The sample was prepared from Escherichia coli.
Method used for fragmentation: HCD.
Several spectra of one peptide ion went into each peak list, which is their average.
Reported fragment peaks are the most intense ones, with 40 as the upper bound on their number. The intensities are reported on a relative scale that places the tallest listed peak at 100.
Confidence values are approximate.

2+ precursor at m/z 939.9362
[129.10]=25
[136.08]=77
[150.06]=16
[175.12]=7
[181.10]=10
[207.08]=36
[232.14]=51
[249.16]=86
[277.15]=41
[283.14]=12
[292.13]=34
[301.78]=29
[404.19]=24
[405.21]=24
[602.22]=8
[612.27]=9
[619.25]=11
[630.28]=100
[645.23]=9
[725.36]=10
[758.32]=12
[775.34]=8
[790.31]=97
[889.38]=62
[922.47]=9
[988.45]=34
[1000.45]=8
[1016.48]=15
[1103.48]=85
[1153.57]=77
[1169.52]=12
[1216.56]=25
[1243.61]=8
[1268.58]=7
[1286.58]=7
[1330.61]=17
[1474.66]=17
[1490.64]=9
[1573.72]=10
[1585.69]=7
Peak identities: y1 (150.06), y2 (207.08), y10 (1000.45), y13 (1286.58), y15 (1474.66), b2 (277.15), b3 (405.21), b9 (1016.48), b11 (1243.61), b15 (1573.72), y16-NH3 (1585.69), a2 (249.16), Imm-Y (136.08)
Likeliest peptide: IYQSTTNAHINTGDGVGM (prob. 99%)
Formula: C78H123N23O29S | Explained intensity: 31% | Species: Escherichia coli